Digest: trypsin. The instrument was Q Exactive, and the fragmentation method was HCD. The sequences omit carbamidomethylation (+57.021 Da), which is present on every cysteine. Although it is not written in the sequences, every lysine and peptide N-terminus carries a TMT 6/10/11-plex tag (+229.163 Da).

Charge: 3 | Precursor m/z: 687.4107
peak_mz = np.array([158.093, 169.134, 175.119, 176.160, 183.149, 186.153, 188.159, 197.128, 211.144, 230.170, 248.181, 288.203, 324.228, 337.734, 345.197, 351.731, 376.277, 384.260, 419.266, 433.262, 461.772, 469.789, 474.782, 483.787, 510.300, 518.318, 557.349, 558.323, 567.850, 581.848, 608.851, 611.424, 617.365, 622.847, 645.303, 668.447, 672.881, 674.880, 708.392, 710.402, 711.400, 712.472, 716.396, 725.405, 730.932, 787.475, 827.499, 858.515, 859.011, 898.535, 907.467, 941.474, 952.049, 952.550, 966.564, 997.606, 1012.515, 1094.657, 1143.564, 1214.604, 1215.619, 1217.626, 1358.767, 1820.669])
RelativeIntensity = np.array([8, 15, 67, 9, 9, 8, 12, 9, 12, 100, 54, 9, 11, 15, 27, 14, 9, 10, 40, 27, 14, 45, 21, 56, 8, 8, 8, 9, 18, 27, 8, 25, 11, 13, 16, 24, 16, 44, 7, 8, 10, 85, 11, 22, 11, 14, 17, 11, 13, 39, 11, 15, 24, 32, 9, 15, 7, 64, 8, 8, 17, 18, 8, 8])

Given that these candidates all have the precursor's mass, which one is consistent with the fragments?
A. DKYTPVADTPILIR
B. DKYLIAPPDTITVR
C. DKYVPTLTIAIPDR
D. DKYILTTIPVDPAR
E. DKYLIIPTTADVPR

Answer: A (DKYTPVADTPILIR).

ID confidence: 99%
Annotation: tag ion 230.170; y6 712.472; y1 175.119; y10 1094.657; b4++ 483.787; b8++ 674.880; y8 898.535; b3++ 433.262; b6++ 581.848; b1 345.197; y5 611.424; b9++ 725.405; b4-H2O++ 474.782; y7 827.499; y9 997.606; int(PV-CO) 169.134; b2++ 351.731; y13++ M+1 859.011; int(PI) 211.144; y13++ 858.515; b7++ 617.365; int(PIL) 324.228; b9-H2O++ 716.396; y3-NH3 384.260; b4 966.564; int(PV) 197.128; y2 288.203; int(PI-CO) 183.149; y1-NH3 158.093; b7-NH3++ 608.851; y12 1358.767